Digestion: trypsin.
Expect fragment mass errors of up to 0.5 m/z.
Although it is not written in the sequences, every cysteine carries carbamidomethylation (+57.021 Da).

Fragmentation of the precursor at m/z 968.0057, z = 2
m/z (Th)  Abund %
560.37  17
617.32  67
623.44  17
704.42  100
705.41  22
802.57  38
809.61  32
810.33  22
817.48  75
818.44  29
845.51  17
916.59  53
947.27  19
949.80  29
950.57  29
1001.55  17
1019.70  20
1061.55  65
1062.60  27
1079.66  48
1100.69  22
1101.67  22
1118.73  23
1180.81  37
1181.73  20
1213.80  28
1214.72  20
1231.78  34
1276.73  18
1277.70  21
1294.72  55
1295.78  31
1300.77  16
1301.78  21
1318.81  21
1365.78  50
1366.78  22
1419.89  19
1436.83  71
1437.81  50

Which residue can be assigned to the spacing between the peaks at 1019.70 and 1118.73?
With a residue mass of 99.07, valine (V) matches the gap of 99.03.

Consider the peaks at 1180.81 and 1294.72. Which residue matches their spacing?
The residue matching the gap of 113.91 is asparagine (N), residue mass 114.04.

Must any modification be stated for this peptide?
None to report.

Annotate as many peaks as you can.
560.37 -> y5, 617.32 -> y6, 704.42 -> y7, 817.48 -> y8, 916.59 -> y9, 1079.66 -> y10, 1180.81 -> y11, 1294.72 -> y12, 1365.78 -> y13, 1436.83 -> y14, 1019.70 -> b10, 1118.73 -> b11, 1231.78 -> b12, 1318.81 -> b13, 1276.73 -> y12-H2O, 1277.70 -> y12-NH3, 845.51 -> y17-H2O^2, 623.44 -> b7-H2O, 1001.55 -> b10-H2O, 1100.69 -> b11-H2O, 1101.67 -> b11-NH3, 1213.80 -> b12-H2O, 1300.77 -> b13-H2O, 1301.78 -> b13-NH3, 705.41 -> y7 M+1, 818.44 -> y8 M+1, 1181.73 -> y11 M+1, 1295.78 -> y12 M+1, 1366.78 -> y13 M+1, 1437.81 -> y14 M+1

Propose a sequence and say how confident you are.
VQASIAANTYVISGPSTQK, 99%

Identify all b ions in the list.
b10, b11, b12 and b13.

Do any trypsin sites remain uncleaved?
The peptide contains none.